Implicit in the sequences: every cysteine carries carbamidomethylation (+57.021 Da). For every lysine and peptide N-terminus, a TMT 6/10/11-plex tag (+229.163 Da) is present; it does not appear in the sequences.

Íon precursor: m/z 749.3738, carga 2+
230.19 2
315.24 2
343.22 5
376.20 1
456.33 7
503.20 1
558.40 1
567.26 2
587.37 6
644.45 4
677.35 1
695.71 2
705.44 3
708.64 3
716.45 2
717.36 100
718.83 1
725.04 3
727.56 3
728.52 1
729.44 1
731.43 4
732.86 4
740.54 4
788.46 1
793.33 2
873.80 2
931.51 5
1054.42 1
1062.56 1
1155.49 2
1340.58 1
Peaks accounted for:
567.26 → y4
1155.49 → y9
343.22 → b1 +L
705.44 → b4 +TNF
931.51 → b6 +PE
1062.56 → b7 +M
315.24 → a1
740.54 → p-H2O^2
Peptide call: LTNFPEMM(ox)NR
Posterior probability: 80%
Lower-ranked matches: LTNFPEM(ox)MNR (5%)
These differ only in where the modification sits.
From protein: COP9 signalosome complex subunit 2 (COPS2, P61201) | Position in protein: 82-91 | Protein's organism: Homo sapiens | Measured neutral mass: 1496.733 Da

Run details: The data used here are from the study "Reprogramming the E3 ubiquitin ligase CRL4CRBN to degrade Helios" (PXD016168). Sample organism: Homo sapiens. Sample details: run type: fraction series; strain: Jurkat; material: cells; health: T-cell acute lymphoblastic leukemia cell line; time: 4 hours; tmt channels: vehicle (DMSO) x3, ALV1 1 µM, ALV2 1 µM; fraction: 4. Protein digestion was performed with trypsin. MS2 spectra: CID, acquired on Orbitrap Fusion Lumos. Expect fragment mass errors of up to 0.5 m/z.